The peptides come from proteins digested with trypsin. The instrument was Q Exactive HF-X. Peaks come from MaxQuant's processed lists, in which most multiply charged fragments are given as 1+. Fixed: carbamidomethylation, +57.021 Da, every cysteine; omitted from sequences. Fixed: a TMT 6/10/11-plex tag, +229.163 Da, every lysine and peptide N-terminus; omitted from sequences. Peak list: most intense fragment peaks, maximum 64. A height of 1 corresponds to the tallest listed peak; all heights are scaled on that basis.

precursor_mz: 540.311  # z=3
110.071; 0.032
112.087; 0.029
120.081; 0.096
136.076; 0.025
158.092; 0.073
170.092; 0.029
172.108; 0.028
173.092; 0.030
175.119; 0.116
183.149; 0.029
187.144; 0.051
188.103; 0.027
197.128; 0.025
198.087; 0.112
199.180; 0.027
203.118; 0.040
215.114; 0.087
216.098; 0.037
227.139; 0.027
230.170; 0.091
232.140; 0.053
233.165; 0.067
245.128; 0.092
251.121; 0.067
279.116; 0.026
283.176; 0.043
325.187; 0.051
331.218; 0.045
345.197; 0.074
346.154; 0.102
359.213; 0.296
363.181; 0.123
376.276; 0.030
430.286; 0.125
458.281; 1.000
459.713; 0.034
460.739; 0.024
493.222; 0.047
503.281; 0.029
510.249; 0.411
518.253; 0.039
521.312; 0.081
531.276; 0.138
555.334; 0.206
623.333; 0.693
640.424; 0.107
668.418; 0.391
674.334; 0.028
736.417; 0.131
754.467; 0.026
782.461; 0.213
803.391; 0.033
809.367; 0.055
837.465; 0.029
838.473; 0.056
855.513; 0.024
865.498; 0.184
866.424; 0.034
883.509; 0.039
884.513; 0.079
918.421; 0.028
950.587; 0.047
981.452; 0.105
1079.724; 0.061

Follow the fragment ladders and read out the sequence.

The 3+ precursor ion, m/z 540.311, has neutral mass 1617.911 Da.

y-ion ladder, read starting at the C-terminus, from H2O plus a proton (19.018):
y1 175.119: +156.101 = R
y2 232.140: +57.021 = G
y3 363.181: +131.041 = M
y4 510.249: +147.068 = F
y5 623.333: +113.084 = L/I
y6 736.417: +113.084 = L/I
y7 837.465: +101.048 = T
Last y ion to whole peptide (MH+): 781.45 = unidentified residues

b ladder as read from the N-terminus, with a proton (1.007) as the base:
b1 359.213: +358.206 = E with the terminal +229.16
b2 458.281: +99.068 = V
b3 555.334: +97.053 = P
b4 668.418: +113.084 = L/I
b5 782.461: +114.043 = N
b6 883.509: +101.048 = T

With a calculated mass of 1617.912 Da, EVPLNTIIFMGR is the matched peptide. The mass differences alone cannot distinguish L from I.

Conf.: 0.99
Annotated peaks: {"immonium R-NH3": 112.087, "immonium F": 120.081, "y1-NH3": 158.092, "y1": 175.119, "int(NT-CO)": 188.103, "int(VP)": 197.128, "int(NT-H2O)": 198.087, "y2-NH3": 215.114, "int(NT)": 216.098, "intact tag": 230.170, "y2": 232.140, "int(FM-CO)": 251.121, "int(FM)": 279.116, "int(PLN)": 325.187, "a1": 331.218, "y3-NH3": 346.154, "b1": 359.213, "y3": 363.181, "a2": 430.286, "b2": 458.281, "y4-NH3": 493.222, "y4": 510.249, "b3": 555.334, "y5": 623.333, "a4": 640.424, "b4": 668.418, "y6": 736.417, "a5": 754.467, "b5": 782.461, "y7": 837.465, "a6": 855.513, "b6-H2O": 865.498, "b6": 883.509}